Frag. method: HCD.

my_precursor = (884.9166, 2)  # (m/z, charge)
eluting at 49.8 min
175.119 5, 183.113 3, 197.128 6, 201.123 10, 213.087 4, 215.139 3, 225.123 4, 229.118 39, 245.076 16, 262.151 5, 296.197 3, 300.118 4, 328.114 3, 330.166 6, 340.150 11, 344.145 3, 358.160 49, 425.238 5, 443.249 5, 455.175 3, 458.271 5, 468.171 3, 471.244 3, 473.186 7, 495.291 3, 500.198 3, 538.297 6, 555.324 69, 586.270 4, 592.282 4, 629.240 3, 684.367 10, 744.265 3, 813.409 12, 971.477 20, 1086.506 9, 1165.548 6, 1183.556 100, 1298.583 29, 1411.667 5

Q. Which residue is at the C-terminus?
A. R, arginine.

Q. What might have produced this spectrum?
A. LDEIDPDSAEEPPVSR (99%)

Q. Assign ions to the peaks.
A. 175.119 (y_1) | 262.151 (y_2) | 458.271 (y_4) | 555.324 (y_5) | 684.367 (y_6) | 813.409 (y_7) | 971.477 (y_9) | 1086.506 (y_10) | 1183.556 (y_11) | 592.282 (y_11^2+) | 1298.583 (y_12) | 1411.667 (y_13) | 229.118 (b_2) | 358.160 (b_3) | 471.244 (b_4) | 586.270 (b_5) | 538.297 (y_5-NH3) | 1165.548 (y_11-H2O) | 340.150 (b_3-H2O) | 201.123 (a_2) | 330.166 (a_3) | 443.249 (a_4) | 197.128 (int(PV)) | 213.087 (int(DP)) | 245.076 (int(DE)) | 300.118 (int(PDS)) | 328.114 (int(DPD)) | 473.186 (int(DEID)) | 500.198 (int(PDSAE)) | 629.240 (int(PDSAEE))

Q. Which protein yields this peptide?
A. Chloride intracellular channel protein 2 (CLIC2, O15247), residues 155 to 170.

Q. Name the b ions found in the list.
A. b2, b3, b4 and b5.

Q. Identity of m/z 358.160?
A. It is b_3 at m/z 358.160: the first 3 residues (LDE), charge 1+.